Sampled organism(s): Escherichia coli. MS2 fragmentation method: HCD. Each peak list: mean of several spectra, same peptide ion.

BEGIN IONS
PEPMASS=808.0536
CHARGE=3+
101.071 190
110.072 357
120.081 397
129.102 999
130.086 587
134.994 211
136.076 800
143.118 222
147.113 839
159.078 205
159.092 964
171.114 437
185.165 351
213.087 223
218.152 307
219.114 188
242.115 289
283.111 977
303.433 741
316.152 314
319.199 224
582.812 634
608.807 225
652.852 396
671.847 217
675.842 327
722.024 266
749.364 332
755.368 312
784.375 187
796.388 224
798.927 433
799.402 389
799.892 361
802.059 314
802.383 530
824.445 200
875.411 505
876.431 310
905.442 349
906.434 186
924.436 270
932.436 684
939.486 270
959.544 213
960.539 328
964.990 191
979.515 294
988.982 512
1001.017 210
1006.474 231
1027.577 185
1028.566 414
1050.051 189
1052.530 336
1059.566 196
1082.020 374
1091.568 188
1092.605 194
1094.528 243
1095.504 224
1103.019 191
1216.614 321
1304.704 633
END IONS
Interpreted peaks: immonium H = 110.07, immonium F = 120.08, y1-H2O = 129.10, y1-NH3 = 130.09, immonium Y = 136.08, y1 = 147.11, b2 = 159.08, immonium W = 159.09, y2 = 218.15, b3-H2O = 242.12, int DSL = 316.15, y3 = 319.20, y9++ = 582.81, y11++ = 675.84, y18+++ = 755.37, y19+++ = 784.38, p-H2O+++ = 802.06, p-NH3+++ = 802.38, y14++ = 875.41, y15++ = 932.44, y16++ = 988.98, y8-H2O = 1059.57, y17++ = 1082.02, b18++ = 1103.02
Proposed sequence: ASTWLNHFDADSLRYYYTAK
Probability: 0.99
Other contenders: none in contention
PTMs: none
Calculated monoisotopic mass: 2421.1390 Da
Bonds covered: 11 of 19
Protein's organism: Escherichia coli